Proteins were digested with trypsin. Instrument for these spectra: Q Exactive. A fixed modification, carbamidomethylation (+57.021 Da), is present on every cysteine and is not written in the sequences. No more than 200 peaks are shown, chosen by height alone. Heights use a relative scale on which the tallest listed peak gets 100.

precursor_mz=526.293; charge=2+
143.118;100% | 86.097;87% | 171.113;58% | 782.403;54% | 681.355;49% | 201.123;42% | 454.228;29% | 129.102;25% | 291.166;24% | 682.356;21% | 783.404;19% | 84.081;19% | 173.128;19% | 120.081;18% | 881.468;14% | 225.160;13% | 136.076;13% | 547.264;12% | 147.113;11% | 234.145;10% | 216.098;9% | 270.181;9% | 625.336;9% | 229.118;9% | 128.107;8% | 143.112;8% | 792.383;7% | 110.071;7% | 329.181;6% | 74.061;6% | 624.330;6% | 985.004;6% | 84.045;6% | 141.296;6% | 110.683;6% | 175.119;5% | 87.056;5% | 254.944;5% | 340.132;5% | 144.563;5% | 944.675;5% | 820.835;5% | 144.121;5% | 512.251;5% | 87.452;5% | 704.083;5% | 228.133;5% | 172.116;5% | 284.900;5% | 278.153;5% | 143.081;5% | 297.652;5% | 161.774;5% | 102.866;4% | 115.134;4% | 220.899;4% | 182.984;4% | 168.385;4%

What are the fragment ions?
- y1, 147.113
- y2, 234.145
- y3, 291.166
- y4, 454.228
- y6, 624.330
- y7, 681.355
- y8, 782.403
- y9, 881.468
- b2, 171.113
- b3, 270.181
- y1-H2O, 129.102
- a2, 143.118
- VT-CO internal, 173.128
- VT internal, 201.123
- TGG internal, 216.098
- GGL internal, 228.133
- TGGL internal, 329.181
- T immonium, 74.061
- K-NH3 immonium, 84.081
- L/I immonium, 86.097
- Y immonium, 136.076
- a2 isotope, 144.121
- b2 isotope, 172.116
- y7 isotope, 682.356
- y8 isotope, 783.404

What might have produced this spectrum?
GLVTGGLYGSK
Match confidence: secure, 99%

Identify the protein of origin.
Cathepsin B (LOC127368662, A0A8C4GSW0), residues 176 to 186.

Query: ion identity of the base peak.
m/z 143.118, ion a2, the first 2 residues (GL), charge 1+, minus CO.

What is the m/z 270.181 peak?
m/z 270.181: b3, the first 3 residues (GLV), charge 1+.